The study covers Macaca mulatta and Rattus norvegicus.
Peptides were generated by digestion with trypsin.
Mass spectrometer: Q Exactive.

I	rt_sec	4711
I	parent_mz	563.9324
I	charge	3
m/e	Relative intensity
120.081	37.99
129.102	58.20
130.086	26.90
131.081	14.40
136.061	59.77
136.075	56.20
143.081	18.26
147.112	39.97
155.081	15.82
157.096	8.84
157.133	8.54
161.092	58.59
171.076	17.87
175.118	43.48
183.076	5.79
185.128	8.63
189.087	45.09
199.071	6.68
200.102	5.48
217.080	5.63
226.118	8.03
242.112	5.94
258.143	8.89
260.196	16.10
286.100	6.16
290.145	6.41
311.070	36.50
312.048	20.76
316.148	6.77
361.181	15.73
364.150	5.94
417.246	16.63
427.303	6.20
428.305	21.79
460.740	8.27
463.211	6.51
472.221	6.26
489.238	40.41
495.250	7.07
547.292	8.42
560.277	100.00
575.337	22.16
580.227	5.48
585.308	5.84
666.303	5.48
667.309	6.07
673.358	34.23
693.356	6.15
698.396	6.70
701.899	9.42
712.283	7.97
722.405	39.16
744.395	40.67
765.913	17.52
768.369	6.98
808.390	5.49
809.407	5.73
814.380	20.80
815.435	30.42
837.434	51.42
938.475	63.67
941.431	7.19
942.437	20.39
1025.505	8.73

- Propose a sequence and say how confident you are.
  EANGPADGYAAIAQADR (0.99)

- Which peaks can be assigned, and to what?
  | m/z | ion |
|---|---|
| 136.075 | Y immonium |
| 175.118 | y1+ |
| 183.076 | b2-H2O+ |
| 226.118 | internal-GPA |
| 290.145 | y2+ |
| 361.181 | y3+ |
| 489.238 | y4+ |
| 560.277 | y5+ |
| 673.358 | y6+ |
| 712.283 | b8+ |
| 744.395 | y7+ |
| 815.435 | y8+ |
Probably mixed in: TSTDFSEVIK [z=2] - y1+ 147.112, b2+ 189.087, y2+ 260.196, y5+ 575.337, y6+ 722.405, y7+ 837.434, y8+ 938.475, y9+ 1025.505